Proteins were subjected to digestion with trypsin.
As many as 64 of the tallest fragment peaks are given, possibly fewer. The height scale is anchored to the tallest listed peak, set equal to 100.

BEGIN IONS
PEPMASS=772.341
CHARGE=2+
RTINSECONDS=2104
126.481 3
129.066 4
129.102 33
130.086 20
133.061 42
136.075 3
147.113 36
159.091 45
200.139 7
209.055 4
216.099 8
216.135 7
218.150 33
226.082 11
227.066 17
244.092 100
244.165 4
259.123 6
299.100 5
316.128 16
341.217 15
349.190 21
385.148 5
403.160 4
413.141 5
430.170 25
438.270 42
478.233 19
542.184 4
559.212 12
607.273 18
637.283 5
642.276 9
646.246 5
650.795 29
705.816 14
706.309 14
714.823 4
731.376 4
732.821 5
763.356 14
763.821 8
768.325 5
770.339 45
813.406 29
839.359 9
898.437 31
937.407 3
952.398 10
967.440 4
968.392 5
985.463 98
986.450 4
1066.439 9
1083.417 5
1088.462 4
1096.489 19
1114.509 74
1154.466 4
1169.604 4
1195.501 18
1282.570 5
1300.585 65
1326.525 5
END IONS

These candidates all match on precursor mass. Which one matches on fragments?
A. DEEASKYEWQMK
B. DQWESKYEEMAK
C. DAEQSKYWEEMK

Answer B: DQWESKYEEMAK.

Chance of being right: 0.99
Fragment matches:
b2 244.092
y8 985.463
y9 1114.509
y10 1300.585
imm W 159.091
y6 770.339
y1 147.113
y1-H2O 129.102
y2 218.150
y7 898.437
y10^2 650.795
b3 430.170
y3 349.190
y1-NH3 130.086
y4 478.233
y9-H2O 1096.489
b9 1195.501
y5 607.273
b2-NH3 227.066
int. WE 316.128
y11-NH3^2 706.309
y11-H2O^2 705.816
b4 559.212
b2-H2O 226.082
y10-NH3^2 642.276
b8 1066.439
a2 216.099
prec-NH3^2 763.821
y2-H2O 200.139
int. SK 216.135
b10 1326.525
b3-NH3 413.141
y10-H2O 1282.570
b5 646.246
int. WES-H2O 385.148
y11^2 714.823
b4-NH3 542.184
int. WES 403.160
y8-H2O 967.440
b7 937.407
imm Y 136.075